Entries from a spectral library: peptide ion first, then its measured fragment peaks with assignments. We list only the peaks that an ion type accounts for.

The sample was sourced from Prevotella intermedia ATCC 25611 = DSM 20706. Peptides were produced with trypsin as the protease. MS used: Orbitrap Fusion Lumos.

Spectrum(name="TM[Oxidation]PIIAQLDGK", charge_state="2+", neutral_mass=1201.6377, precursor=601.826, mz_values=[86.10,101.07,129.10,130.09,147.11,185.09,204.13,249.09,313.19,319.16,324.23,395.26,432.24,477.79,523.32,543.28,631.34,636.41,744.43,857.50,954.56], intensity_values=[44,9,64,19,44,9,20,48,11,19,19,11,12,15,16,9,26,15,40,9,100], ann=["Imm-L/I","Imm-Q","y(1)-H2O","y(1)-NH3","y(1)","b(2)-CH4SO","y(2)","b(2)","int IAQ","y(3)","int PII","int PIIA","y(4)","y(9)(2+)","int PIIAQ","y(5)-NH3","y(6)","int PIIAQL","y(7)","y(8)","y(9)"])
Confidence: 0.99

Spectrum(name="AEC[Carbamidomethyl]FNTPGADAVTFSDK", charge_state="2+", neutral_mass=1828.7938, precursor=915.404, mz_values=[120.08,129.10,133.04,147.11,155.08,173.09,201.09,216.10,226.12,249.12,262.12,262.14,280.11,290.08,308.11,333.12,341.15,349.17,361.12,363.17,387.19,412.18,422.15,496.24,511.25,597.29,696.36,767.39,882.42,953.46,1010.48,1089.53,1107.53,1208.58,1322.62], intensity_values=[14,22,52,14,8,12,16,12,6,5,5,9,35,7,14,7,28,32,51,9,6,19,24,19,14,48,14,17,8,9,25,6,100,14,10], ann=["Imm-F","y(1)-H2O","Imm-C(cam)","y(1)","int PG","a(2)","b(2)","int NT","int PGA","int TF","int FN","y(2)","int C[Carbamidomethyl]F-CO","int EC[Carbamidomethyl]","int C[Carbamidomethyl]F","a(3)","int PGAD","y(3)","b(3)","int FNT","int DAVT","int PGADA","int C[Carbamidomethyl]FN","y(4)","int PGADAV","y(5)","y(6)","y(7)","y(8)","y(9)","y(10)","y(11)-H2O","y(11)","y(12)","y(13)"])
Confidence: 0.99

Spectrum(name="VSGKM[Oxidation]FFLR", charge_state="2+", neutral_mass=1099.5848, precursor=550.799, mz_values=[84.08,86.10,120.08,159.11,169.10,175.12,186.12,187.11,226.12,273.16,288.20,372.23,397.24,425.75,429.24,435.27,457.75,469.27,492.26,501.27,518.80,519.26,541.79,582.34,665.38,729.38,793.48,850.50,914.50,937.53,1001.53], intensity_values=[18,17,7,34,5,34,49,18,5,22,9,7,10,26,19,17,42,89,5,100,79,8,10,49,93,57,5,40,27,24,19], ann=["Imm-K-NH3","Imm-L/I","Imm-F","a(2)","b(2)-H2O","y(1)","int GK","b(2)","b(3)-H2O","int SGK","y(2)","b(4)","y(6)-CH4SO(2+)","y(7)-CH4SO(2+)","y(6)(2+)","y(3)","y(7)(2+)","y(8)-CH4SO(2+)","y(8)-H2O(2+)","y(8)(2+)","precursor-CH4SO(2+)","b(5)","precursor-H2O(2+)","y(4)","y(5)-CH4SO","y(5)","y(6)-CH4SO","y(7)-CH4SO","y(7)","y(8)-CH4SO","y(8)"])
Confidence: 0.99

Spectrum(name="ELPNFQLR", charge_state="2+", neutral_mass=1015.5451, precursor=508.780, mz_values=[84.04,86.10,87.05,101.07,102.05,120.08,175.12,184.11,212.10,215.14,225.12,243.13,288.20,325.19,359.17,379.20,387.72,399.24,416.26,487.23,563.33,660.35,677.37,757.40,774.42], intensity_values=[4,40,5,5,7,19,21,8,21,83,9,9,11,5,5,22,65,3,11,4,38,12,56,6,100], ann=["Imm-E-H2O","Imm-L/I","Imm-N","Imm-Q","a(1)","Imm-F","y(1)","int PN-CO","int PN","a(2)","b(2)-H2O","b(2)","y(2)","int LPN","int PNF","y(6)-NH3(2+)","y(6)(2+)","y(3)-NH3","y(3)","int PNFQ","y(4)","y(5)-NH3","y(5)","y(6)-NH3","y(6)"])
Confidence: 0.99